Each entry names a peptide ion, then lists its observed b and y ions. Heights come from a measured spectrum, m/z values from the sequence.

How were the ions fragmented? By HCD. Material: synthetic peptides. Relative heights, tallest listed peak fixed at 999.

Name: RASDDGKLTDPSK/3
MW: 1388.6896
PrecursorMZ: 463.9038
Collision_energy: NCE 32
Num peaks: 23
147.113 200 y1
228.146 20 b2
234.145 230 y2
315.178 20 b3
331.198 999 y3
365.678 30 b7(2+)
394.729 20 y7(2+)
422.220 150 b8(2+)
423.240 70 y8(2+)
430.204 240 b4
446.225 50 y4
472.743 50 b9(2+)
480.753 20 y9(2+)
530.257 440 b10(2+)
545.231 450 b5
547.272 190 y5
578.783 20 b11(2+)
602.253 340 b6
622.299 40 b12(2+)
660.356 230 y6
730.348 170 b7
843.432 10 b8
1059.506 20 b10

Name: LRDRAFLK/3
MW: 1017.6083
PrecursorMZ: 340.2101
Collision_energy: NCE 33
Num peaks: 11
147.113 475 y1
260.197 75 y2
270.192 75 b2
271.164 999 b4(2+)
306.682 549 b5(2+)
375.219 50 y6(2+)
380.217 749 b6(2+)
385.219 150 b3
436.759 75 b7(2+)
612.358 50 b5
759.426 125 b6

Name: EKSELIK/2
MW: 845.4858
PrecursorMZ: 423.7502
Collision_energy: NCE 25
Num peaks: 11
147.113 599 y1
258.145 30 b2
260.197 190 y2
345.177 20 b3
359.229 260 y6(2+)
373.281 160 y3
502.324 60 y4
587.304 40 b5
589.356 999 y5
700.388 60 b6
717.451 20 y6

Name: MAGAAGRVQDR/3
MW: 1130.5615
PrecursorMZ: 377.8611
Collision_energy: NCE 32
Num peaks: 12
175.119 500 y1
203.085 90 b2
260.106 30 b3
290.146 30 y2
365.701 40 y6(2+)
401.220 100 y7(2+)
418.204 70 y3
436.738 60 y8(2+)
465.249 819 y9(2+)
500.768 999 y10(2+)
517.273 220 y4
714.372 70 b8

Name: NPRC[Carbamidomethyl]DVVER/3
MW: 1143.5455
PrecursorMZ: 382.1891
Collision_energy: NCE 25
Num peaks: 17
175.119 290 y1
202.119 80 y3(2+)
251.653 30 y4(2+)
304.162 490 y2
322.134 140 b5(2+)
368.204 30 b3
371.669 20 b6(2+)
389.182 10 y6(2+)
403.230 999 y3
467.232 130 y7(2+)
502.298 150 y4
515.759 619 y8(2+)
528.235 10 b4
617.325 30 y5
643.262 240 b5
742.330 50 b6
777.356 40 y6

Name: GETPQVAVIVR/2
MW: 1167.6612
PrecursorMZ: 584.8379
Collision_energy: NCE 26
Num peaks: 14
175.119 20 y1
187.071 100 b2
274.187 20 y2
288.119 80 b3
387.271 50 y3
441.282 999 y8(2+)
486.340 50 y4
491.806 280 y9(2+)
557.377 140 y5
612.299 20 b6
656.445 100 y6
784.504 60 y7
881.557 250 y8
982.604 20 y9

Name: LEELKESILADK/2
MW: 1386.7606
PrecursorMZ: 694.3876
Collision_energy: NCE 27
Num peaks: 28
147.113 400 y1
243.134 999 b2
262.140 559 y2
333.177 509 y3
372.177 989 b3
446.261 310 y4
452.261 80 y8(2+)
485.261 260 b4
508.803 180 y9(2+)
528.303 20 b9(2+)
559.345 90 y5
563.821 20 b10(2+)
573.324 889 y10(2+)
613.356 80 b5
621.335 40 b11(2+)
637.846 709 y11(2+)
646.377 330 y6
742.398 180 b6
775.420 829 y7
829.430 90 b7
903.515 779 y8
942.514 170 b8
1016.599 470 y9
1055.598 170 b9
1126.635 160 b10
1145.641 420 y10
1241.662 200 b11
1274.684 50 y11

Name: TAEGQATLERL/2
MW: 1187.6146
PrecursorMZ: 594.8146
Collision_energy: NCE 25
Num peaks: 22
173.092 789 b2
288.203 190 y2
302.135 350 b3
359.156 110 b4
415.740 30 y7(2+)
417.246 220 y3
444.251 20 y8(2+)
487.215 180 b5
508.772 330 y9(2+)
529.267 180 b10(2+)
530.330 340 y4
544.291 100 y10(2+)
558.252 130 b6
631.377 679 y5
659.299 40 b7
702.414 939 y6
772.384 20 b8
830.473 240 y7
887.495 999 y8
901.426 30 b9
1016.537 789 y9
1087.574 30 y10

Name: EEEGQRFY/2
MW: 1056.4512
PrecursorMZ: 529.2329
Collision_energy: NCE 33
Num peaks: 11
182.081 330 y1
259.092 130 b2
329.150 120 y2
335.669 10 y5(2+)
485.251 390 y3
613.309 190 y4
670.331 999 y5
729.316 50 b6
799.373 809 y6
876.385 20 b7
928.416 80 y7

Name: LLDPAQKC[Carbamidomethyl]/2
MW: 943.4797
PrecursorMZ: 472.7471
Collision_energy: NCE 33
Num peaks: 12
179.048 90 y1
227.175 290 b2
302.150 220 y5(2+)
307.143 330 y2
342.202 170 b3
359.663 20 y6(2+)
416.205 10 y7(2+)
435.202 130 y3
506.239 180 y4
603.292 999 y5
718.319 360 y6
831.403 80 y7

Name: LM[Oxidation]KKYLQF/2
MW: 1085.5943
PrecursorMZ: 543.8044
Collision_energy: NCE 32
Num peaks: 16
166.086 589 y1
261.127 320 b2
294.145 240 y2
340.694 80 b5(2+)
389.222 70 b3
397.236 150 b6(2+)
413.745 90 y6(2+)
461.265 240 b7(2+)
487.262 500 y7(2+)
517.317 120 b4
680.380 350 b5
698.387 260 y5
793.464 240 b6
826.482 999 y6
921.523 110 b7
973.518 50 y7

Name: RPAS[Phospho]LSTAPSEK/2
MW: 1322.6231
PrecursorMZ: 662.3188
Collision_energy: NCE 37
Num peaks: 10
147.113 559 y1
254.161 549 b2
276.155 280 y2
325.198 70 b3
363.187 270 y3
460.240 999 y4
531.277 120 y5
632.325 80 y6
719.357 80 y7
864.398 100 b8

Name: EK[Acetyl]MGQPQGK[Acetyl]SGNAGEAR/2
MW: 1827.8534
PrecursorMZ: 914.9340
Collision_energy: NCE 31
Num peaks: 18
175.119 20 y1
246.156 70 y2
300.155 240 b2
431.196 90 b3
432.220 60 y4
503.257 20 y5
607.300 250 y12(2+)
616.276 60 b5
617.300 20 y6
674.322 100 y7
761.354 200 y8
931.459 40 y9
988.481 190 y10
1116.539 20 y11
1213.592 999 y12
1341.651 20 y13
1398.672 160 y14
1529.713 90 y15